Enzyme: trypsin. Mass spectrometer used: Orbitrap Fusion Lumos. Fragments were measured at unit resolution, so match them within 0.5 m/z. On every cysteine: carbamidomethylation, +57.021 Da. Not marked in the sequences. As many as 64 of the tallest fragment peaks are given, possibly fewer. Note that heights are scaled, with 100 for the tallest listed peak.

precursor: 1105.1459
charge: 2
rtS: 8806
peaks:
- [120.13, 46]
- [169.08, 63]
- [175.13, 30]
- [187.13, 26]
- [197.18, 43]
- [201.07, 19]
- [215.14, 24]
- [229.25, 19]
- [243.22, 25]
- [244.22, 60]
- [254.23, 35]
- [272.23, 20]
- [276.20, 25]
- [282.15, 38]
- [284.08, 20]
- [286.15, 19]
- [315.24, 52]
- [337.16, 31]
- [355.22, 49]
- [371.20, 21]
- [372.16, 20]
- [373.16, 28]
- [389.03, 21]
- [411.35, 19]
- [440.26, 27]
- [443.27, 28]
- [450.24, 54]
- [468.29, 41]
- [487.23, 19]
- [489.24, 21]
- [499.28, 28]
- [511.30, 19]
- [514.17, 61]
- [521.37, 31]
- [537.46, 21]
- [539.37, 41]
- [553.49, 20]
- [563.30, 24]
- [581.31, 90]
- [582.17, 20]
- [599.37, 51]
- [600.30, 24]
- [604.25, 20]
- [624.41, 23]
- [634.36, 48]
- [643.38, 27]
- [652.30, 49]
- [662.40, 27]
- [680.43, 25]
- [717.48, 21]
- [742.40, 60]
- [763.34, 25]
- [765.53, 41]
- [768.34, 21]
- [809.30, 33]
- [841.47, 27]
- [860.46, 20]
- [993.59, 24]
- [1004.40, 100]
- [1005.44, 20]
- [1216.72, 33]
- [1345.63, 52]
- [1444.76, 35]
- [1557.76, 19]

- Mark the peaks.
  244.22 [y2 +PK], 315.24 [y3 +A], 443.27 [y4 +Q], 514.17 [y5 +A], 643.38 [y6 +E], 742.40 [y7 +V], 841.47 [y8 +V], 1004.40 [y9 +Y], 1216.72 [y11 +LV], 1345.63 [y12 +E], 1444.76 [y13 +V], 1557.76 [y14 +L], 282.15 [b3 +ALP], 539.37 [b6 +VGT], 652.30 [b7 +L], 765.53 [b8 +L], 993.59 [b10 +VE], 521.37 [b6-18], 634.36 [b7-18], 254.23 [a3], 511.30 [a6], 624.41 [a7], 1005.44 [y9 13C]

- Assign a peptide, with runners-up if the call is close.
  ALPVGTLLVELVYVVEAQAPK
Certainty: 99%
Lower-ranked matches: none

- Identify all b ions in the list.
  b3, b6, b7, b8 and b10.